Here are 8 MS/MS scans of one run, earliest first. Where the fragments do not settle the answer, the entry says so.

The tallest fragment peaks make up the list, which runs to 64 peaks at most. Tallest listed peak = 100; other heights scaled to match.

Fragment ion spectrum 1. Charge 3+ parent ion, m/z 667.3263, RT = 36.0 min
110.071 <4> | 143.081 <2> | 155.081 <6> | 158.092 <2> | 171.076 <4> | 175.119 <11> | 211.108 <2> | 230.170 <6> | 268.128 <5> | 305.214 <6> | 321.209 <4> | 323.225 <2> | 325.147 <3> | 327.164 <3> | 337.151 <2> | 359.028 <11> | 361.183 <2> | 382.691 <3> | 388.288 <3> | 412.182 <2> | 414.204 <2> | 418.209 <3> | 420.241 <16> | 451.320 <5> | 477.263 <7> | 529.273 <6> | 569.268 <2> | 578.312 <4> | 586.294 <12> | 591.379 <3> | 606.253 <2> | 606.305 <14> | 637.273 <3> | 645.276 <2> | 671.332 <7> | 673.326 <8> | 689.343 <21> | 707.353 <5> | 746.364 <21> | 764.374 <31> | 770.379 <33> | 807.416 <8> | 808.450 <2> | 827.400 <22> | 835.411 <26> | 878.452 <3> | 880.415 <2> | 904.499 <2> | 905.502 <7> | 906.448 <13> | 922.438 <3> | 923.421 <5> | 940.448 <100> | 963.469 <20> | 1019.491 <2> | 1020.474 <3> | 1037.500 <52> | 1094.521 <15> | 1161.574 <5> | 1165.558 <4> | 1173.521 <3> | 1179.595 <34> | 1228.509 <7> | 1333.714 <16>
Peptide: [+304.2071]-DGETGAAGPP[+15.9949]GPSGPAGER (strong)
Assignments: 143.081 is int(AA), 155.081 is int(GP), 158.092 is y1-NH3, 171.076 is int(P[+15.9949]G), 175.119 is y1, 211.108 is int(PP[+15.9949]), 268.128 is int(GPP[+15.9949]), 305.214 is tag ion, 361.183 is y3, 412.182 is int(P[+15.9949]GPSG), 414.204 is y9^2, 420.241 is b1, 477.263 is b2, 529.273 is y5, 569.268 is y6-NH3, 578.312 is a3, 586.294 is y6, 606.305 is b3, 673.326 is y7, 689.343 is b4-H2O, 707.353 is b4, 746.364 is b5-H2O, 764.374 is b5, 770.379 is y8, 807.416 is a6, 827.400 is y9, 835.411 is b6, 878.452 is a7, 906.448 is b7, 922.438 is y10-H2O, 923.421 is y10-NH3, 940.448 is y10, 963.469 is b8, 1019.491 is y11-H2O, 1020.474 is y11-NH3, 1037.500 is y11, 1094.521 is y12, 1165.558 is y13

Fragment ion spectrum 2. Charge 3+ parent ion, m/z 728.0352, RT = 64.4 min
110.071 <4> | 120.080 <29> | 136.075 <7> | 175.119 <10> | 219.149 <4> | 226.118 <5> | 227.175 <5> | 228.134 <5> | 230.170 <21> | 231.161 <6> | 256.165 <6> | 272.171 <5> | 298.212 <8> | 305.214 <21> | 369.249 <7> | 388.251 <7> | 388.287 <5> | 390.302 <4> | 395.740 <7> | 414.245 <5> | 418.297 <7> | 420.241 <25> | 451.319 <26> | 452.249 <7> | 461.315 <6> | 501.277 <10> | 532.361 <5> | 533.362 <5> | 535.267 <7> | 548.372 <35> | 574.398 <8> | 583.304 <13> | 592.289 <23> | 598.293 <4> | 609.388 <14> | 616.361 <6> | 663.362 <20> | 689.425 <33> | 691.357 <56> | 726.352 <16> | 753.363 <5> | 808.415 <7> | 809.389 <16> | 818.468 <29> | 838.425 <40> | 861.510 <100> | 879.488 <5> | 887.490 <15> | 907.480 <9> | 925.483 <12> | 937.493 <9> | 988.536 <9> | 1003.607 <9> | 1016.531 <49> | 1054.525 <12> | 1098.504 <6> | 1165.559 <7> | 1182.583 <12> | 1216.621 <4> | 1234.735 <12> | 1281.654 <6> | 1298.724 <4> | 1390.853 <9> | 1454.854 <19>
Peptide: [+304.2071]-RLDEC[+47.9847]EEAFQGTK[+304.2071] (strong)
Assignments: 120.080 is F immonium, 231.161 is b1^2, 305.214 is tag ion, 451.319 is y1, 461.315 is b1, 574.398 is b2, 609.388 is y3, 689.425 is b3, 818.468 is b4, 1098.504 is b6

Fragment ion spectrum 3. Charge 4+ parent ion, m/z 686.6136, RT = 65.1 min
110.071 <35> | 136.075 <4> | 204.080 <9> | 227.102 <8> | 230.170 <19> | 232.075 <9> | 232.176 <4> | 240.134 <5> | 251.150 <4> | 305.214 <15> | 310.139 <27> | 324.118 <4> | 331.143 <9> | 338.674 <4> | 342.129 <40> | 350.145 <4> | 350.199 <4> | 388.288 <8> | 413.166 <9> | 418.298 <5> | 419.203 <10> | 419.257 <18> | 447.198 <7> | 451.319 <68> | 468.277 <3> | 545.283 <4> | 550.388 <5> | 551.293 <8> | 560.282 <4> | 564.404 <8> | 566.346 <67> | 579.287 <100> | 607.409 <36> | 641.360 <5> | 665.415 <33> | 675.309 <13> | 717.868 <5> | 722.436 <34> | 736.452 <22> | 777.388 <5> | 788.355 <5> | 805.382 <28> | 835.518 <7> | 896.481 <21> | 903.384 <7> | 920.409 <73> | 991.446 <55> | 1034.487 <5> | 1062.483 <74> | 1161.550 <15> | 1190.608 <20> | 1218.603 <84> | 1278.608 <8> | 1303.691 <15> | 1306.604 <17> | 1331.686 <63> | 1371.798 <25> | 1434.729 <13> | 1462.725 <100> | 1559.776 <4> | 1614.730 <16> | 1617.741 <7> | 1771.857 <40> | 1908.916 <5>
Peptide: [+304.2071]-AANREENEIMPPDHLN[+0.9840]GVK[+304.2071] (very strong)
Assignments: 110.071 is H immonium, 305.214 is tag ion, 310.139 is int(PPD), 350.145 is int(PDH), 447.198 is int(PPDH), 451.319 is y1, 545.283 is b7^2, 550.388 is y2, 560.282 is int(PPDHL), 607.409 is y3, 641.360 is y9^2, 675.309 is int(PPDHLN[+0.9840]), 722.436 is y4, 835.518 is y5, 1190.608 is a8, 1218.603 is b8, 1303.691 is a9, 1331.686 is b9, 1434.729 is a10, 1462.725 is b10, 1559.776 is b11, 1771.857 is b13, 1908.916 is b14

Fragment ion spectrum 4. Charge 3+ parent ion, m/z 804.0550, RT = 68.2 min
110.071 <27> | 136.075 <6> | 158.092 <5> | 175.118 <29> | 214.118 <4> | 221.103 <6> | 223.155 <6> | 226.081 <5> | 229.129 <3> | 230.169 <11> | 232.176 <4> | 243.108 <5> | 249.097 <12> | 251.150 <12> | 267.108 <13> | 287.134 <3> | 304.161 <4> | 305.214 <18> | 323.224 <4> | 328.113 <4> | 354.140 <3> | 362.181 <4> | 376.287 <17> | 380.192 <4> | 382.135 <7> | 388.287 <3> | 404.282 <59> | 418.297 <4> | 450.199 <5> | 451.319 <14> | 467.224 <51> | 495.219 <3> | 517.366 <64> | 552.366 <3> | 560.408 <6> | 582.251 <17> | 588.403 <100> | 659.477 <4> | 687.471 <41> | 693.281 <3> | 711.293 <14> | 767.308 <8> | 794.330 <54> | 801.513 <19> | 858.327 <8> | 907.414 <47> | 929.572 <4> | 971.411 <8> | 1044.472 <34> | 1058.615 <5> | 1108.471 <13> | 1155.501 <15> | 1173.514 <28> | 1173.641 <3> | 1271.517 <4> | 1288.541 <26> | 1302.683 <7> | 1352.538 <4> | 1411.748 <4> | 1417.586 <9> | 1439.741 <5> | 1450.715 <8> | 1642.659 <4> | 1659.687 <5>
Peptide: [+304.2071]-VLAVNQEN[+0.9840]EHLM[+15.9949]EDYER (very strong)
Assignments: 110.071 is H immonium, 136.075 is Y immonium, 158.092 is y1-NH3, 175.118 is y1, 214.118 is int(VN), 223.155 is int(HL-CO), 243.108 is int(NQ), 249.097 is int(EH-H2O), 251.150 is int(HL), 267.108 is int(EH), 287.134 is y2-NH3, 304.161 is y2, 305.214 is tag ion, 362.181 is int(EHL-H2O), 376.287 is a1, 380.192 is int(EHL), 382.135 is int(N[+0.9840]EH), 404.282 is b1, 450.199 is y3-NH3, 467.224 is y3, 495.219 is int(N[+0.9840]EHL), 517.366 is b2, 560.408 is a3, 582.251 is y4, 588.403 is b3, 659.477 is a4, 687.471 is b4, 693.281 is y5-H2O, 711.293 is y5, 794.330 is y6-CH4SO, 801.513 is b5, 858.327 is y6, 907.414 is y7-CH4SO, 929.572 is b6, 971.411 is y7, 1044.472 is y8-CH4SO, 1058.615 is b7, 1108.471 is y8, 1173.514 is y9-CH4SO, 1173.641 is b8, 1288.541 is y10-CH4SO, 1302.683 is b9, 1352.538 is y10, 1411.748 is a10, 1417.586 is y11-CH4SO, 1439.741 is b10, 1659.687 is y13-CH4SO

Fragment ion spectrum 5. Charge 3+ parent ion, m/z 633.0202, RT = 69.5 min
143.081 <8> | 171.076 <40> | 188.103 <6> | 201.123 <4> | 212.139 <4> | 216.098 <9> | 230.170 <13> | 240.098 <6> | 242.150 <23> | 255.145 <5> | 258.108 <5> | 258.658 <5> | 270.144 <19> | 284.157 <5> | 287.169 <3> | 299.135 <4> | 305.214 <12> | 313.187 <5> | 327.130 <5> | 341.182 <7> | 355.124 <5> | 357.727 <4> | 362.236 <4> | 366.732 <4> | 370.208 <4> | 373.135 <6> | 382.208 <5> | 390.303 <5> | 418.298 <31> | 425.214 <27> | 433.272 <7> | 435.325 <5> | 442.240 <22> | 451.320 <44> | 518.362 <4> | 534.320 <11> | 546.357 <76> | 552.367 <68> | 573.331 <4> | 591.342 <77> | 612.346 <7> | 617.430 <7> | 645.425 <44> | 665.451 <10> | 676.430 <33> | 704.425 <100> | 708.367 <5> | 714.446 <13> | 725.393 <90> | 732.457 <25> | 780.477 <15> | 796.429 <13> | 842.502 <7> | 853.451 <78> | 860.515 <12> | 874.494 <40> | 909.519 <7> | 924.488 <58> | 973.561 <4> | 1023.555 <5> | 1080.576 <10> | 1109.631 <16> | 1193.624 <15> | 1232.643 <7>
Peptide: [+304.2071]-GATGLP[+15.9949]GVAGAP[+15.9949]GLP[+15.9949]GPR (moderate)
Assignments: 143.081 is int(P[+15.9949]G-CO), 171.076 is int(P[+15.9949]G), 255.145 is y2-NH3, 270.144 is int(P[+15.9949]GV), 284.157 is int(GLP[+15.9949]), 299.135 is int(GAP[+15.9949]G), 305.214 is tag ion, 341.182 is int(GLP[+15.9949]G), 362.236 is b1, 425.214 is y4-NH3, 433.272 is b2, 442.240 is y4, 534.320 is b3, 573.331 is b4-H2O, 591.342 is b4, 612.346 is y6, 676.430 is a5, 704.425 is b5, 708.367 is y7-NH3, 725.393 is y7, 796.429 is y8, 853.451 is y9, 874.494 is b7, 924.488 is y10, 973.561 is b8, 1023.555 is y11, 1080.576 is y12, 1193.624 is y13

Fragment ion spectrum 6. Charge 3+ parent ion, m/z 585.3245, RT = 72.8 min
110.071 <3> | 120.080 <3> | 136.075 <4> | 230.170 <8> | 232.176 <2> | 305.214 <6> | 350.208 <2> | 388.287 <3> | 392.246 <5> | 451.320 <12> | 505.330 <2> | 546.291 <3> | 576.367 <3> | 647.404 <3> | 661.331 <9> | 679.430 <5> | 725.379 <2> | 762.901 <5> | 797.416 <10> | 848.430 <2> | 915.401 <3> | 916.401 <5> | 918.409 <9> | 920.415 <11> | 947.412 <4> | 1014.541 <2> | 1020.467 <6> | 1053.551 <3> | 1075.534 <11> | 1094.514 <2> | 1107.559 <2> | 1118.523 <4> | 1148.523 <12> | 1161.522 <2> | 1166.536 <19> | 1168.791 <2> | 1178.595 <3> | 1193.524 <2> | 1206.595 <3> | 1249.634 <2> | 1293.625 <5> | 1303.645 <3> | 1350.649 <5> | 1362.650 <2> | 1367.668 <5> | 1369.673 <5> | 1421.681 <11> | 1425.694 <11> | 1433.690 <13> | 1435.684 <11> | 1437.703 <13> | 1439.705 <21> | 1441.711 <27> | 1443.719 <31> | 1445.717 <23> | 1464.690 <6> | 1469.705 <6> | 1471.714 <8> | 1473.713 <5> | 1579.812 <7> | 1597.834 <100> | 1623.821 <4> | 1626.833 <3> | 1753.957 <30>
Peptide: [+304.2071]-SLAAAGYDVEK[+304.2071], carrying a sodium ion in place of a proton (+21.982 Da) at an undetermined site (weak)
Assignments: 136.075 is Y immonium, 305.214 is tag ion, 392.246 is b1, 451.320 is y1, 505.330 is b2, 576.367 is b3, 647.404 is b4, 679.430 is y3, 1075.534 is b8, 1107.559 is y7, 1178.595 is y8, 1249.634 is y9, 1303.645 is b10, 1753.957 is precursor

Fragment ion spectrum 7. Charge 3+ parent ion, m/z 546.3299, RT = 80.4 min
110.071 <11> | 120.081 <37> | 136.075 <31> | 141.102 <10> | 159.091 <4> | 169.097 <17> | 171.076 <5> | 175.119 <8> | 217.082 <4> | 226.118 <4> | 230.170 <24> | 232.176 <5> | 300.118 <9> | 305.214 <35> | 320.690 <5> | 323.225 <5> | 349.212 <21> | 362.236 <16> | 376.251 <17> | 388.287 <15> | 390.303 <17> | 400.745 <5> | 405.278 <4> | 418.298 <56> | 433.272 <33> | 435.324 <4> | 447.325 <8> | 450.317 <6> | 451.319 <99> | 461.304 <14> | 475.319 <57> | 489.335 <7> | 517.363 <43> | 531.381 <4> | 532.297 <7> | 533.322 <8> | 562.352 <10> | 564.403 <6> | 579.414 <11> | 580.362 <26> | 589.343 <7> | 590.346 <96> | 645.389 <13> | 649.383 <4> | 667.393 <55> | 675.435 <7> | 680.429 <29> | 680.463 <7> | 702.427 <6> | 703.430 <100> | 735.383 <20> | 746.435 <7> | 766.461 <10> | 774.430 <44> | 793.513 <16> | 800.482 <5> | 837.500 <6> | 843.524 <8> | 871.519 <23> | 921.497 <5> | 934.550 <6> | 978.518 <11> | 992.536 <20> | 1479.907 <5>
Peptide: [+304.2071]-AVDLPAVSEK[+304.2071] (very strong)
Assignments: 141.102 is int(PA-CO), 169.097 is int(PA), 217.082 is int(SE), 305.214 is tag ion, 376.251 is b1, 447.325 is a2, 451.319 is y1, 475.319 is b2, 562.352 is a3, 580.362 is y2, 590.346 is b3, 649.383 is y3-H2O, 667.393 is y3, 675.435 is a4, 703.430 is b4, 766.461 is y4, 800.482 is b5, 837.500 is y5, 843.524 is a6, 871.519 is b6, 934.550 is y6

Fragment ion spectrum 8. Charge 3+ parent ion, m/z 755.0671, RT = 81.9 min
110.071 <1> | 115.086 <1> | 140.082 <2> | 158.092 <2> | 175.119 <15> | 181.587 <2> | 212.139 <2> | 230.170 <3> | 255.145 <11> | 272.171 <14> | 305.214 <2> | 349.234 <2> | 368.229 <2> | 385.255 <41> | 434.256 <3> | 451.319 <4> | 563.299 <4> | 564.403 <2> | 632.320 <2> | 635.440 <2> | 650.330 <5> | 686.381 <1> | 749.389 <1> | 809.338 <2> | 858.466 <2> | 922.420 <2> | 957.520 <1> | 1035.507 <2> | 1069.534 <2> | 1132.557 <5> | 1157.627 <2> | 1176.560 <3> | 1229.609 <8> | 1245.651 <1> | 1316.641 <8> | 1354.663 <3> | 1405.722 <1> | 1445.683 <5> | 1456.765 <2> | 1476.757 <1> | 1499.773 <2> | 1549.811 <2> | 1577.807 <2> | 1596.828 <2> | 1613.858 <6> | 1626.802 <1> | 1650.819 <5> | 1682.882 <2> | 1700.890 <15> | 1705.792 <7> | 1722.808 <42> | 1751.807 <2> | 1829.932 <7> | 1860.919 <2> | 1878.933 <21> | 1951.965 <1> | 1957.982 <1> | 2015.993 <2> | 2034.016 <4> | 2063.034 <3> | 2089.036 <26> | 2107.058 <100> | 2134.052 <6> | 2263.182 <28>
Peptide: no confident match

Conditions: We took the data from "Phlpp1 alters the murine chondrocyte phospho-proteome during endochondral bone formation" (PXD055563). Organism: Mus musculus. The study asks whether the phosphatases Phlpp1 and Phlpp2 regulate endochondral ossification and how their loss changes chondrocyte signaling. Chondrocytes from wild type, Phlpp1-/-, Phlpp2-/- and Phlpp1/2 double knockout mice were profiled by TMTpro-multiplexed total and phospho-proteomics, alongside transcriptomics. Sample conditions: material: chondrocytes; extract: total protein (unenriched); fraction: 04. Enzyme: trypsin. The data come from Orbitrap Fusion Lumos.